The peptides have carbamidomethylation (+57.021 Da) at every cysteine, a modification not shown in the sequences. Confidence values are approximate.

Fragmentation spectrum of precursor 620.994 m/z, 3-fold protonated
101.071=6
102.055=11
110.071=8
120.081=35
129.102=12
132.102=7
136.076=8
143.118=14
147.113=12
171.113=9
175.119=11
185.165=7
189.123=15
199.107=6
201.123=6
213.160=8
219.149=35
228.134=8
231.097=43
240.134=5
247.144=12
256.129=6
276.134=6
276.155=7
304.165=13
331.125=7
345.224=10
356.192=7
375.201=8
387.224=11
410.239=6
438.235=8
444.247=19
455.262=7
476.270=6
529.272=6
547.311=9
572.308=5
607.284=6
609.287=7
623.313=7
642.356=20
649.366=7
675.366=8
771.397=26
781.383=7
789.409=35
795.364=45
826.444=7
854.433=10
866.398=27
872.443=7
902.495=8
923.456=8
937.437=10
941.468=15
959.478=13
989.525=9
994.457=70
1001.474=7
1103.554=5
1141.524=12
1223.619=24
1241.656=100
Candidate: SRVEGLETSLNQATVEK [high, 99%]
PTMs: none
Molecular formula: C77H133N23O30
Monoisotopic mass: 1859.9589 Da
Share of listed intensity explained: 25%
Bond coverage: 11 of 16
Stretches of unproven order: S1-G5, T14-V15
Fragment matches: imm. Q (101.071), imm. E (102.055), y1-H2O (129.102), y1 (147.113), y2 (276.155), int(LNQ) (356.192), y4 (476.270), b5 (529.272), y5 (547.311), b6 (642.356), y6 (675.366), b7 (771.397), y7 (789.409), b8-H2O (854.433), b8 (872.443), y8 (902.495), b9-H2O (941.468), b9 (959.478), y9 (989.525)

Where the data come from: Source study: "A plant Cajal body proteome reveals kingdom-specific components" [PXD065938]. The sample analysed here came from Nicotiana benthamiana. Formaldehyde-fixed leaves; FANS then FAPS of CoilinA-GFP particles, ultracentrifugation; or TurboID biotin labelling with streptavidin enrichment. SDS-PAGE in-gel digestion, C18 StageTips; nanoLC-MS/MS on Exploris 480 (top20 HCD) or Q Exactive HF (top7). Recorded for this sample: material: leaf nuclear fractions and isolated Cajal bodies; extract: fluorescence-activated sorted nuclei and particles, crosslink reversed; method: label-free, Orbitrap Exploris 480, top20 HCD; pooled peak list. Cleavage enzyme: trypsin. The software merged each recognised isotope cluster into one peak at charge 1.